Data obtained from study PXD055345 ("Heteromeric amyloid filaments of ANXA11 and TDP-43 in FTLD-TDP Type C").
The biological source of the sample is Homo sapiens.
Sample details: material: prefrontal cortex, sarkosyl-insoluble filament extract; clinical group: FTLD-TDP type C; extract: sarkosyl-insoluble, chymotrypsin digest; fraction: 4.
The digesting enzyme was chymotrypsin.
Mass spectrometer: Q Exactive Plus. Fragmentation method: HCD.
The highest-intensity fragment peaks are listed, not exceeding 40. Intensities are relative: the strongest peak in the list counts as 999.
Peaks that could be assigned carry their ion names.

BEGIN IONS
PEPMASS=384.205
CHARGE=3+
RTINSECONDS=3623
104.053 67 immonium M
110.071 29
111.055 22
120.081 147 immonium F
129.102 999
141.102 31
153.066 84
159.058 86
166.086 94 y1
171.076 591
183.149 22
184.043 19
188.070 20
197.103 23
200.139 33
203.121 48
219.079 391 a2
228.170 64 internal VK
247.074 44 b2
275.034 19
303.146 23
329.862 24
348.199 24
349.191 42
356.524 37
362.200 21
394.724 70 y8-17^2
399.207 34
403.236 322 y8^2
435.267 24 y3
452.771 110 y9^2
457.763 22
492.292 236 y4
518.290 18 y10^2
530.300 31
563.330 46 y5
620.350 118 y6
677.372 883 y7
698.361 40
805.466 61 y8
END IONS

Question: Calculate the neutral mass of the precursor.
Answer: 1149.593 Da, obtained as 3 × (m/z − 1.00728).

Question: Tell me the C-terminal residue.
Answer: F, phenylalanine.

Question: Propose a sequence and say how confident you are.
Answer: DMVKGGAGRLF [confident]

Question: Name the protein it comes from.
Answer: Auxilin (DNAJC6, O75061), residues 24 to 34.

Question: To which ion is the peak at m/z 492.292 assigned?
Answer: The peak at m/z 492.292 is y4: the last 4 residues (GRLF), charge 1+.

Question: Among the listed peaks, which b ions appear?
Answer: b2.

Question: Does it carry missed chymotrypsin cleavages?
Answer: 1 (after L10).